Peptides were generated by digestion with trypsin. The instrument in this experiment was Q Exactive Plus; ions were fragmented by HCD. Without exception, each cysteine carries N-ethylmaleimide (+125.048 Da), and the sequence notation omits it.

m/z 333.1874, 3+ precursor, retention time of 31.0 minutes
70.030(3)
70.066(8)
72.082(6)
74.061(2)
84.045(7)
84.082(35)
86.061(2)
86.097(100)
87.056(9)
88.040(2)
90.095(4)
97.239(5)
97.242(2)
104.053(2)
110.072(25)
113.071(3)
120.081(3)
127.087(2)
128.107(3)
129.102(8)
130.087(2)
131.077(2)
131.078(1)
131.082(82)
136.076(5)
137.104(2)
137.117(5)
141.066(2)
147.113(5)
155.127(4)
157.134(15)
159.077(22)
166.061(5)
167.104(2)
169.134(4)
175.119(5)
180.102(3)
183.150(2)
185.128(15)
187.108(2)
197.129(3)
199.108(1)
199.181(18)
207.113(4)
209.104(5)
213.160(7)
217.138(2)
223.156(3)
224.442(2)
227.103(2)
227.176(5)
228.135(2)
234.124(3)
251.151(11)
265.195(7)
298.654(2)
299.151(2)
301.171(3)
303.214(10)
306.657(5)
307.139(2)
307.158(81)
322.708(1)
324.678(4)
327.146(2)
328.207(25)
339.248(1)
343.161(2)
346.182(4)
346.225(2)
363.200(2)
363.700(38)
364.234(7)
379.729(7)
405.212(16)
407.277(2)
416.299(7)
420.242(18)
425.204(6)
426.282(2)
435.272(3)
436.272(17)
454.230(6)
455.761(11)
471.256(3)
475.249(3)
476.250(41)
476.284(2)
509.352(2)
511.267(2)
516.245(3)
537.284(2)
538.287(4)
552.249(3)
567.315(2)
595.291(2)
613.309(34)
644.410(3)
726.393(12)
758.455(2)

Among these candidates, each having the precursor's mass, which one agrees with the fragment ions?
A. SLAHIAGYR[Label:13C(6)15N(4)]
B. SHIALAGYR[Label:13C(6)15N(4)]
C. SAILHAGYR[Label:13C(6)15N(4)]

Answer C: SAILHAGYR[Label:13C(6)15N(4)]. Matched b and y ions by option: 6 for A, 4 for B and 10 for C.

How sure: 0.99
Fragment matches:
| m/z | ion |
|---|---|
| 86.097 | immonium L/I |
| 110.072 | immonium H |
| 131.082 | a(2) |
| 136.076 | immonium Y |
| 141.066 | b(2)-H2O |
| 159.077 | b(2) |
| 185.128 | y(1) |
| 199.181 | IL-CO internal |
| 209.104 | HA internal |
| 223.156 | LH-CO internal |
| 227.176 | IL internal |
| 251.151 | LH internal |
| 307.158 | y(5) 2+ |
| 363.700 | y(6) 2+ |
| 364.234 | ILH internal |
| 405.212 | y(3) |
| 420.242 | y(7) 2+ |
| 435.272 | AILH internal |
| 455.761 | y(8) 2+ |
| 476.250 | y(4) |
| 613.309 | y(5) |
| 726.393 | y(6) |